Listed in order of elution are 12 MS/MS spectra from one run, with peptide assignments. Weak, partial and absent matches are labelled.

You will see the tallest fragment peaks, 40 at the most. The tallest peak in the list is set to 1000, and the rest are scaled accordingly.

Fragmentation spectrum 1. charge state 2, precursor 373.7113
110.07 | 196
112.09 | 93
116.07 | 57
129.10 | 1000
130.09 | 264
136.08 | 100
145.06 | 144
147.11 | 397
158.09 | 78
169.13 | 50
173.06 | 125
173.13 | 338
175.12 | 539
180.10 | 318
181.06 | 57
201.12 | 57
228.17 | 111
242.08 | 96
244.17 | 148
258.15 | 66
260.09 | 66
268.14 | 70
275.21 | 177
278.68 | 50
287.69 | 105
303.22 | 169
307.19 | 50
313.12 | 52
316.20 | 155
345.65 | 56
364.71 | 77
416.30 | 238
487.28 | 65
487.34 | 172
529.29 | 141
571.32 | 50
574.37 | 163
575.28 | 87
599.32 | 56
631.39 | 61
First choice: DGSAIKR, probability 0.90
Precursor neutral mass: 745.408 Da
Ions assigned:
110.07 | 196 [n/a]
112.09 | 93 [R-NH3 immonium]
116.07 | 57 [n/a]
129.10 | 1000 [n/a]
130.09 | 264 [n/a]
136.08 | 100 [n/a]
145.06 | 144 [a2]
147.11 | 397 [n/a]
158.09 | 78 [y1-NH3]
169.13 | 50 [n/a]
173.06 | 125 [b2]
173.13 | 338 [n/a]
175.12 | 539 [y1]
180.10 | 318 [n/a]
181.06 | 57 [n/a]
201.12 | 57 [n/a]
228.17 | 111 [n/a]
242.08 | 96 [b3-H2O]
244.17 | 148 [y4++]
258.15 | 66 [n/a]
260.09 | 66 [b3]
268.14 | 70 [n/a]
275.21 | 177 [n/a]
278.68 | 50 [y5-H2O++]
287.69 | 105 [y5++]
303.22 | 169 [y2]
307.19 | 50 [y6-H2O++]
313.12 | 52 [b4-H2O]
316.20 | 155 [y6++]
345.65 | 56 [n/a]
364.71 | 77 [p-H2O++]
416.30 | 238 [y3]
487.28 | 65 [n/a]
487.34 | 172 [y4]
529.29 | 141 [n/a]
571.32 | 50 [n/a]
574.37 | 163 [y5]
575.28 | 87 [n/a]
599.32 | 56 [n/a]
631.39 | 61 [y6]

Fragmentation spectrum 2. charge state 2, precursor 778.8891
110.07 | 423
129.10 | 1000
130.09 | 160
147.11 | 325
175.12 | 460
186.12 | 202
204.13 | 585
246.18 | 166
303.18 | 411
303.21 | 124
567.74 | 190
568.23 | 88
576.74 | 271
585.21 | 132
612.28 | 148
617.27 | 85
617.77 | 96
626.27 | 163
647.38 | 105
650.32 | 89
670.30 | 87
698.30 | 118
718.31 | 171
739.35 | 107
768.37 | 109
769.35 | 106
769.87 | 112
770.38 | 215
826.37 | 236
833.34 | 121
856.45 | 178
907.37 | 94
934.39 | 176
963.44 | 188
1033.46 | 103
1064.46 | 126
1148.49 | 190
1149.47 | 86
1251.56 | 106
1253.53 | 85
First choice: unidentified
Precursor neutral mass: 1555.764 Da

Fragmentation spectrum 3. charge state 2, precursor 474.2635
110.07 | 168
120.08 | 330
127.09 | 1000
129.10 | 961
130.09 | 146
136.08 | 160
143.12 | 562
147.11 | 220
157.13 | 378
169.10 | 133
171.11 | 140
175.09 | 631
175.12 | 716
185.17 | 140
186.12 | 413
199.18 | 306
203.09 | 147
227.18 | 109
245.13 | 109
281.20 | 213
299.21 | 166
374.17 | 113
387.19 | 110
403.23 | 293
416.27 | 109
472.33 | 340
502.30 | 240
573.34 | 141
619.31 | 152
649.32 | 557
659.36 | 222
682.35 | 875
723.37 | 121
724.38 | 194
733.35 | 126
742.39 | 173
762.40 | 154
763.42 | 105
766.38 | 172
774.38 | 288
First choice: GKLPFEEK, probability 0.40 or anything else, probability 0.60
Precursor neutral mass: 946.512 Da
Ions assigned:
110.07 | 168 [n/a]
120.08 | 330 [F immonium]
127.09 | 1000 [n/a]
129.10 | 961 [y1-H2O]
130.09 | 146 [y1-NH3]
136.08 | 160 [n/a]
143.12 | 562 [n/a]
147.11 | 220 [y1]
157.13 | 378 [n/a]
169.10 | 133 [b2-NH3]
171.11 | 140 [n/a]
175.09 | 631 [n/a]
175.12 | 716 [n/a]
185.17 | 140 [n/a]
186.12 | 413 [b2]
199.18 | 306 [n/a]
203.09 | 147 [n/a]
227.18 | 109 [n/a]
245.13 | 109 [n/a]
281.20 | 213 [b3-H2O]
299.21 | 166 [b3]
374.17 | 113 [internal PFE]
387.19 | 110 [y3-H2O]
403.23 | 293 [n/a]
416.27 | 109 [n/a]
472.33 | 340 [n/a]
502.30 | 240 [n/a]
573.34 | 141 [n/a]
619.31 | 152 [n/a]
649.32 | 557 [y5]
659.36 | 222 [n/a]
682.35 | 875 [n/a]
723.37 | 121 [n/a]
724.38 | 194 [n/a]
733.35 | 126 [n/a]
742.39 | 173 [n/a]
762.40 | 154 [y6]
763.42 | 105 [n/a]
766.38 | 172 [n/a]
774.38 | 288 [n/a]

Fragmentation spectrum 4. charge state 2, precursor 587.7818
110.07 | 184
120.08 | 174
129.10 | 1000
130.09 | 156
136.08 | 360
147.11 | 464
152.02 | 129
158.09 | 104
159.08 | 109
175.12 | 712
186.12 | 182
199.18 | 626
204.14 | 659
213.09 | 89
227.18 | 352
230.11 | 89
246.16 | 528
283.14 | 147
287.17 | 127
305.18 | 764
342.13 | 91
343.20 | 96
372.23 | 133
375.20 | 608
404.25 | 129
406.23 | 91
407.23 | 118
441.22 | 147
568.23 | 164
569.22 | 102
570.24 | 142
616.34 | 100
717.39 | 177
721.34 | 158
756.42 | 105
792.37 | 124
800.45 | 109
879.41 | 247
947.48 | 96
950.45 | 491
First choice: YFM[+15.9949]TATTAPR, probability 0.55 or anything else, probability 0.45
Precursor neutral mass: 1173.549 Da
Ions assigned:
110.07 | 184 [n/a]
120.08 | 174 [F immonium]
129.10 | 1000 [n/a]
130.09 | 156 [n/a]
136.08 | 360 [Y immonium]
147.11 | 464 [n/a]
152.02 | 129 [n/a]
158.09 | 104 [y1-NH3]
159.08 | 109 [n/a]
175.12 | 712 [y1]
186.12 | 182 [n/a]
199.18 | 626 [n/a]
204.14 | 659 [n/a]
213.09 | 89 [n/a]
227.18 | 352 [n/a]
230.11 | 89 [n/a]
246.16 | 528 [n/a]
283.14 | 147 [a2]
287.17 | 127 [n/a]
305.18 | 764 [n/a]
342.13 | 91 [n/a]
343.20 | 96 [n/a]
372.23 | 133 [n/a]
375.20 | 608 [n/a]
404.25 | 129 [n/a]
406.23 | 91 [n/a]
407.23 | 118 [n/a]
441.22 | 147 [n/a]
568.23 | 164 [n/a]
569.22 | 102 [n/a]
570.24 | 142 [n/a]
616.34 | 100 [y6]
717.39 | 177 [y7]
721.34 | 158 [n/a]
756.42 | 105 [n/a]
792.37 | 124 [n/a]
800.45 | 109 [n/a]
879.41 | 247 [n/a]
947.48 | 96 [n/a]
950.45 | 491 [n/a]

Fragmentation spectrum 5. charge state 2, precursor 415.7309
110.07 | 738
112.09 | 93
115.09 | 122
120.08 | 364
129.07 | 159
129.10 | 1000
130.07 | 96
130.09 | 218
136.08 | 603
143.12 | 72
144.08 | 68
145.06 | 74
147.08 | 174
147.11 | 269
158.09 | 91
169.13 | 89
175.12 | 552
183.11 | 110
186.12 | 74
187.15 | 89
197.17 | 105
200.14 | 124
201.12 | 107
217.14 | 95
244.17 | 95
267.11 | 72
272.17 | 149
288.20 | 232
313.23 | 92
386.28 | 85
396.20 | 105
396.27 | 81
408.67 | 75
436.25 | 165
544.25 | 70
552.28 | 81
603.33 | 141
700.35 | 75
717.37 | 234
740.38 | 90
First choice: LNVRPTM, probability 0.50 or LNVLDEK, probability 0.10 or anything else, probability 0.40
The evidence is split between these peptides.
Precursor neutral mass: 829.447 Da
Ions assigned (top candidate):
110.07 | 738 [n/a]
112.09 | 93 [R-NH3 immonium]
115.09 | 122 [n/a]
120.08 | 364 [n/a]
129.07 | 159 [n/a]
129.10 | 1000 [n/a]
130.07 | 96 [n/a]
130.09 | 218 [n/a]
136.08 | 603 [n/a]
143.12 | 72 [n/a]
144.08 | 68 [n/a]
145.06 | 74 [n/a]
147.08 | 174 [n/a]
147.11 | 269 [n/a]
158.09 | 91 [n/a]
169.13 | 89 [n/a]
175.12 | 552 [n/a]
183.11 | 110 [n/a]
186.12 | 74 [n/a]
187.15 | 89 [n/a]
197.17 | 105 [n/a]
200.14 | 124 [a2]
201.12 | 107 [n/a]
217.14 | 95 [n/a]
244.17 | 95 [n/a]
267.11 | 72 [n/a]
272.17 | 149 [n/a]
288.20 | 232 [n/a]
313.23 | 92 [n/a]
386.28 | 85 [n/a]
396.20 | 105 [n/a]
396.27 | 81 [n/a]
408.67 | 75 [n/a]
436.25 | 165 [n/a]
544.25 | 70 [n/a]
552.28 | 81 [n/a]
603.33 | 141 [y5]
700.35 | 75 [y6-NH3]
717.37 | 234 [y6]
740.38 | 90 [n/a]

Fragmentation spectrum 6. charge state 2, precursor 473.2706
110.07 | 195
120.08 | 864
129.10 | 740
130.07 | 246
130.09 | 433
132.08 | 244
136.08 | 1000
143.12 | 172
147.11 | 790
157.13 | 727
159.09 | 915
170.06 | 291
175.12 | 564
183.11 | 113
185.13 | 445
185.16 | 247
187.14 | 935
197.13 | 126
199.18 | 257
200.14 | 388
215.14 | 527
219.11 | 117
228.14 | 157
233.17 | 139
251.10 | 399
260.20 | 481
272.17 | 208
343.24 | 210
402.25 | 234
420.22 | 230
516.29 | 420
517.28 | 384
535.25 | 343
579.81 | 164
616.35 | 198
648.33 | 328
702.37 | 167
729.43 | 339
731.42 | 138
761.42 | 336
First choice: ALLIDSTGR, probability 0.45 or ALLLDSTGR, probability 0.45
Leucine and isoleucine cannot be told apart here.
Precursor neutral mass: 944.527 Da
Ions assigned (top candidate):
110.07 | 195 [n/a]
120.08 | 864 [n/a]
129.10 | 740 [n/a]
130.07 | 246 [n/a]
130.09 | 433 [n/a]
132.08 | 244 [n/a]
136.08 | 1000 [n/a]
143.12 | 172 [n/a]
147.11 | 790 [n/a]
157.13 | 727 [a2]
159.09 | 915 [n/a]
170.06 | 291 [n/a]
175.12 | 564 [y1]
183.11 | 113 [n/a]
185.13 | 445 [b2]
185.16 | 247 [n/a]
187.14 | 935 [n/a]
197.13 | 126 [n/a]
199.18 | 257 [n/a]
200.14 | 388 [n/a]
215.14 | 527 [n/a]
219.11 | 117 [n/a]
228.14 | 157 [n/a]
233.17 | 139 [n/a]
251.10 | 399 [n/a]
260.20 | 481 [n/a]
272.17 | 208 [n/a]
343.24 | 210 [n/a]
402.25 | 234 [n/a]
420.22 | 230 [y4]
516.29 | 420 [n/a]
517.28 | 384 [n/a]
535.25 | 343 [y5]
579.81 | 164 [n/a]
616.35 | 198 [n/a]
648.33 | 328 [y6]
702.37 | 167 [n/a]
729.43 | 339 [n/a]
731.42 | 138 [n/a]
761.42 | 336 [y7]

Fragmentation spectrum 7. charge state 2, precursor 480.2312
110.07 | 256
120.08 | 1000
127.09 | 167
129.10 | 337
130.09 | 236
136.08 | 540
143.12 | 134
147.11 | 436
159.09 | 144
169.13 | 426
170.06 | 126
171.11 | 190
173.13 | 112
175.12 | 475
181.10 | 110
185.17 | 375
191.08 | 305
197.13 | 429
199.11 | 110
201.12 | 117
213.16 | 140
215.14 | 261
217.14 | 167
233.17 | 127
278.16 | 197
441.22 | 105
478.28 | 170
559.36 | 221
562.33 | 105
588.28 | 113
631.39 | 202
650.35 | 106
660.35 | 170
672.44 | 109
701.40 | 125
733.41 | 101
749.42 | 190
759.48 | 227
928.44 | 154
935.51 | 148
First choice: ELEFYMK, probability 0.75 or anything else, probability 0.25
Precursor neutral mass: 958.448 Da
Ions assigned:
110.07 | 256 [n/a]
120.08 | 1000 [F immonium]
127.09 | 167 [n/a]
129.10 | 337 [y1-H2O]
130.09 | 236 [y1-NH3]
136.08 | 540 [Y immonium]
143.12 | 134 [n/a]
147.11 | 436 [y1]
159.09 | 144 [n/a]
169.13 | 426 [n/a]
170.06 | 126 [n/a]
171.11 | 190 [n/a]
173.13 | 112 [n/a]
175.12 | 475 [n/a]
181.10 | 110 [n/a]
185.17 | 375 [n/a]
191.08 | 305 [n/a]
197.13 | 429 [n/a]
199.11 | 110 [n/a]
201.12 | 117 [n/a]
213.16 | 140 [n/a]
215.14 | 261 [a2]
217.14 | 167 [n/a]
233.17 | 127 [n/a]
278.16 | 197 [y2]
441.22 | 105 [y3]
478.28 | 170 [n/a]
559.36 | 221 [n/a]
562.33 | 105 [n/a]
588.28 | 113 [y4]
631.39 | 202 [n/a]
650.35 | 106 [n/a]
660.35 | 170 [n/a]
672.44 | 109 [n/a]
701.40 | 125 [n/a]
733.41 | 101 [n/a]
749.42 | 190 [n/a]
759.48 | 227 [n/a]
928.44 | 154 [n/a]
935.51 | 148 [n/a]

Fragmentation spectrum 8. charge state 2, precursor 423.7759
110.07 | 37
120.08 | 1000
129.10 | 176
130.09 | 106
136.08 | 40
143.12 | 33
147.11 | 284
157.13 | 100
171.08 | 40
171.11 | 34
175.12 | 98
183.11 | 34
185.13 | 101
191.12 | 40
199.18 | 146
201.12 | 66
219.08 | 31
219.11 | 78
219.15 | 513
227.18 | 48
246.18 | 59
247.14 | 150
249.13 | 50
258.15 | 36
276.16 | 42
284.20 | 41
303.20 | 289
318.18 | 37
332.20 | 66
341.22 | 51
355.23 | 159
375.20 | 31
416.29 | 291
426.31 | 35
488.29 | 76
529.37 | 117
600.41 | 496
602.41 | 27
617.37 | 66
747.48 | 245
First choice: VFAIIGVK, probability 0.99
Precursor neutral mass: 845.537 Da
Ions assigned:
110.07 | 37 [n/a]
120.08 | 1000 [F immonium]
129.10 | 176 [y1-H2O]
130.09 | 106 [y1-NH3]
136.08 | 40 [n/a]
143.12 | 33 [internal IG-CO]
147.11 | 284 [y1]
157.13 | 100 [internal AI-CO]
171.08 | 40 [n/a]
171.11 | 34 [internal IG]
175.12 | 98 [n/a]
183.11 | 34 [n/a]
185.13 | 101 [internal AI]
191.12 | 40 [internal FA-CO]
199.18 | 146 [internal II-CO]
201.12 | 66 [n/a]
219.08 | 31 [n/a]
219.11 | 78 [internal FA]
219.15 | 513 [a2]
227.18 | 48 [internal II]
246.18 | 59 [y2]
247.14 | 150 [b2]
249.13 | 50 [n/a]
258.15 | 36 [n/a]
276.16 | 42 [n/a]
284.20 | 41 [internal IIG]
303.20 | 289 [y3]
318.18 | 37 [b3]
332.20 | 66 [internal FAI]
341.22 | 51 [n/a]
355.23 | 159 [internal AIIG]
375.20 | 31 [n/a]
416.29 | 291 [y4]
426.31 | 35 [n/a]
488.29 | 76 [n/a]
529.37 | 117 [y5]
600.41 | 496 [y6]
602.41 | 27 [n/a]
617.37 | 66 [n/a]
747.48 | 245 [y7]

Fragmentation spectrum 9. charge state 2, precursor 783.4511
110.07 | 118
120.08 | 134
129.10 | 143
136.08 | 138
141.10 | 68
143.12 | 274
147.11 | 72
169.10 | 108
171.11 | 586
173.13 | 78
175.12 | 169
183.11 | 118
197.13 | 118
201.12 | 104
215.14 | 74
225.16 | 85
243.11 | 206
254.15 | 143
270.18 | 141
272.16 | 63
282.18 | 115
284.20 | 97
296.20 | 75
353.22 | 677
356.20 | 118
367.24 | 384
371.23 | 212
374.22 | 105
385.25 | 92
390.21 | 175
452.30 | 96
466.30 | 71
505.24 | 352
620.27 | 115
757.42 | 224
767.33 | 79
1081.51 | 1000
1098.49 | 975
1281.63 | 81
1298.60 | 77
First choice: NGALILQVPGNSLAAK, probability 0.40 or anything else, probability 0.60
Precursor neutral mass: 1564.888 Da
Ions assigned:
110.07 | 118 [n/a]
120.08 | 134 [n/a]
129.10 | 143 [y1-H2O]
136.08 | 138 [n/a]
141.10 | 68 [n/a]
143.12 | 274 [n/a]
147.11 | 72 [y1]
169.10 | 108 [n/a]
171.11 | 586 [n/a]
173.13 | 78 [n/a]
175.12 | 169 [n/a]
183.11 | 118 [n/a]
197.13 | 118 [n/a]
201.12 | 104 [y2-NH3]
215.14 | 74 [n/a]
225.16 | 85 [n/a]
243.11 | 206 [b3]
254.15 | 143 [n/a]
270.18 | 141 [n/a]
272.16 | 63 [y3-NH3]
282.18 | 115 [n/a]
284.20 | 97 [n/a]
296.20 | 75 [n/a]
353.22 | 677 [n/a]
356.20 | 118 [b4]
367.24 | 384 [n/a]
371.23 | 212 [n/a]
374.22 | 105 [n/a]
385.25 | 92 [y4-NH3]
390.21 | 175 [n/a]
452.30 | 96 [n/a]
466.30 | 71 [n/a]
505.24 | 352 [n/a]
620.27 | 115 [n/a]
757.42 | 224 [y8]
767.33 | 79 [n/a]
1081.51 | 1000 [n/a]
1098.49 | 975 [n/a]
1281.63 | 81 [n/a]
1298.60 | 77 [n/a]

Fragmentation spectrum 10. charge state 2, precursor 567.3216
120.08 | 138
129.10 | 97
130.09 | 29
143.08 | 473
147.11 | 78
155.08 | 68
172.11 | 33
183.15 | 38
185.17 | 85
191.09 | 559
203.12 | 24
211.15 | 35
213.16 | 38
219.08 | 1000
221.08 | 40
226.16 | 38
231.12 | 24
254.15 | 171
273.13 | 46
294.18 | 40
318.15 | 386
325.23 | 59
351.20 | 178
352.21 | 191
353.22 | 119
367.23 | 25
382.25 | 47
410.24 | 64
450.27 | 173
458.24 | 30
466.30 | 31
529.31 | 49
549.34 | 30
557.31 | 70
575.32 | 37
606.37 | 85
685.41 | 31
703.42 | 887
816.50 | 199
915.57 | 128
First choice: unidentified
Precursor neutral mass: 1132.629 Da

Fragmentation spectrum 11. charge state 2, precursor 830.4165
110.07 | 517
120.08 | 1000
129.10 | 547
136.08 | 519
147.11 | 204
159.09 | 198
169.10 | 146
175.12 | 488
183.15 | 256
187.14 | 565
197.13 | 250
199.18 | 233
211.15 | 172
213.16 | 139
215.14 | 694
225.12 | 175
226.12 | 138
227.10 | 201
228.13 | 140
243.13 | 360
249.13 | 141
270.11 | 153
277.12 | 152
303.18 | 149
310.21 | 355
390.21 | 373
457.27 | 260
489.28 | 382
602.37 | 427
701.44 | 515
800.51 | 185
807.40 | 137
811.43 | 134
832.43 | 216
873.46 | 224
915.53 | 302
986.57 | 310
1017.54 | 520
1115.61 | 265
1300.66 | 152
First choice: unassigned
Precursor neutral mass: 1658.818 Da

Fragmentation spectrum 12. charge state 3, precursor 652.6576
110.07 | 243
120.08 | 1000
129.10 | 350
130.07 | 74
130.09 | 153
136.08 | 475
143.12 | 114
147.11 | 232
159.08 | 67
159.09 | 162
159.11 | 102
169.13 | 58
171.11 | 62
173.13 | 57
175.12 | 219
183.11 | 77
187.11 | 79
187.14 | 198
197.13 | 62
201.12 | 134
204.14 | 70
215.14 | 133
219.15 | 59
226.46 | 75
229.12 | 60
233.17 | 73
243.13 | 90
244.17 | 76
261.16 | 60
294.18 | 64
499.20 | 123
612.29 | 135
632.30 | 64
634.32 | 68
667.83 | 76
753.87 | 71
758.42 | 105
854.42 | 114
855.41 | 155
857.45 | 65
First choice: unknown
Precursor neutral mass: 1954.951 Da

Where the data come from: The protease here was trypsin. Fragmentation method: HCD.